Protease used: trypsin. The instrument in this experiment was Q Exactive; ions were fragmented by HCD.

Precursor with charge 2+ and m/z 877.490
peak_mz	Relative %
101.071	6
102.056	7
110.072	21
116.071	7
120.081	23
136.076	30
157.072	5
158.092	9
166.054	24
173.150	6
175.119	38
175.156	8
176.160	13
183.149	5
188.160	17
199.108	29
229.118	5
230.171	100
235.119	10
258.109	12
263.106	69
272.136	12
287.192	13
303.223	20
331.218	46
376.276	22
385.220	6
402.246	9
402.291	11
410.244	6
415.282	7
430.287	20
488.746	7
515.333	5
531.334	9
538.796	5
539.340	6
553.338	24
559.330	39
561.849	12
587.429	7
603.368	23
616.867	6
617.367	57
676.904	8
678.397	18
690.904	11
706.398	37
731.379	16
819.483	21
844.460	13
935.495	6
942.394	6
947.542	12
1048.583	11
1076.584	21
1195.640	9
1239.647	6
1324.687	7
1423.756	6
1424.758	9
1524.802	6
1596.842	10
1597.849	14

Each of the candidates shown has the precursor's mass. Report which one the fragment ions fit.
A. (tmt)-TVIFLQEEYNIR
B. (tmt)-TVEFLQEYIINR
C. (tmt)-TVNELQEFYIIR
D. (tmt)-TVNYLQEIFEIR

(tmt)-TVEFLQEYIINR (B).

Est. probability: 99%
What each peak is: whole tag at 230.171; b1 at 331.218; b3 at 559.330; y1 at 175.119; b4 at 706.398; imm(Y) at 136.076; imm(F) at 120.081; b7 at 1076.584; b5 at 819.483; a1 at 303.223; b2 at 430.287; y5 at 678.397; y2-NH3 at 272.136; b6 at 947.542; internal-QE at 258.109; y8 at 1048.583; a2 at 402.291; y3 at 402.246; a3 at 531.334; y1-NH3 at 158.092; y11 13C at 1424.758; y9 at 1195.640; y10 at 1324.687; imm(E) at 102.056; y11 at 1423.756; y3-NH3 at 385.220; imm(Q) at 101.071; y7 at 935.495; b8 at 1239.647; internal-VE at 229.118; y4 at 515.333